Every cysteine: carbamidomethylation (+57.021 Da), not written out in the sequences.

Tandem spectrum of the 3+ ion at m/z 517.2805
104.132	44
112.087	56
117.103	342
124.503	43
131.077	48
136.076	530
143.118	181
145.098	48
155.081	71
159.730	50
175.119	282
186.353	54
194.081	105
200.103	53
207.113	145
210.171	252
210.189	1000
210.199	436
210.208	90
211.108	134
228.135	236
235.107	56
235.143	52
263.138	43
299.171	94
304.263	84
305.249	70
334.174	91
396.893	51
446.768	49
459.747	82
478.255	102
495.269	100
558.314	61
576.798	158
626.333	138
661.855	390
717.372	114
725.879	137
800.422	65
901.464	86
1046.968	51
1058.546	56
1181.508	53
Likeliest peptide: VQAVYATQNMLRR
How sure: 0.99
Modifications: none | Calculated mass: 1548.8195 Da | Error: +0.1 ppm | Intensity explained: 49%
Fragment annotation:
175.119 y1
459.747 y7(2+)
495.269 y8(2+)
576.798 y9(2+)
626.333 y10(2+)
661.855 y11(2+)
725.879 y12(2+)
228.135 b2
299.171 b3
558.314 y4-NH3
800.422 y6-NH3
901.464 y7-NH3
717.372 y12-NH3(2+)
211.108 b2-NH3
200.103 int. QA
207.113 int. YA-CO
235.107 int. YA
235.143 int. VY-CO
263.138 int. VY
334.174 int. AVY
112.087 imm. R-NH3
136.076 imm. Y

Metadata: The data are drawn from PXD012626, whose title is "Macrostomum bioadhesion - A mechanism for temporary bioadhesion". The specimen is from Macrostomum lignano. Footprint, tail tissue or PNA pull-down proteins reduced (DTT), alkylated (iodoacetamide), digested with trypsin, chymotrypsin, V8, LysC or LysN, ZipTip C18 cleanup; nano-HPLC C18 column coupled to Q Exactive. Experimental condition: strain: DV1. Peptides were generated by digestion with trypsin. These are HCD spectra acquired on Q Exactive.